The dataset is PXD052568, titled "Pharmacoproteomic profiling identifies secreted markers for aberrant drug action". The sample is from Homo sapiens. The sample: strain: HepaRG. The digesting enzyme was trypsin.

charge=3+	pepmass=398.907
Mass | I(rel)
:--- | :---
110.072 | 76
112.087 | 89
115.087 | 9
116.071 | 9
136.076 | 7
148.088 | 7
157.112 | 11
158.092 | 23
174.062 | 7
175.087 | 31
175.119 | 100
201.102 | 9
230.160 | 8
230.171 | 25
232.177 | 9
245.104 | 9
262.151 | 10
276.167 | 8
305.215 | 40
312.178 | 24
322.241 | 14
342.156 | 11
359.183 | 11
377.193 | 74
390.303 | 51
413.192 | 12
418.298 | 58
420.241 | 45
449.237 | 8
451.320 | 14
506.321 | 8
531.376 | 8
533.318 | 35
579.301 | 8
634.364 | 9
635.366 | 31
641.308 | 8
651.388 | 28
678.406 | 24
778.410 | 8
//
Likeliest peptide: (+304.21)-LLNTHHR [near certain]
Calculated monoisotopic mass: 1193.6954 Da; Matched intensity: 48%; Bond coverage: 4 of 6; Organism: Homo sapiens; Neutral mass: 1193.699 Da; Residues the ladder does not order: L2-T4
Marked peaks:
ion	m/z
imm. H	110.072
imm. R-NH3	112.087
y1-NH3+	158.092
y1+	175.119
intact tag	305.215
y2+	312.178
a1+	390.303
b1+	418.298
y3+	449.237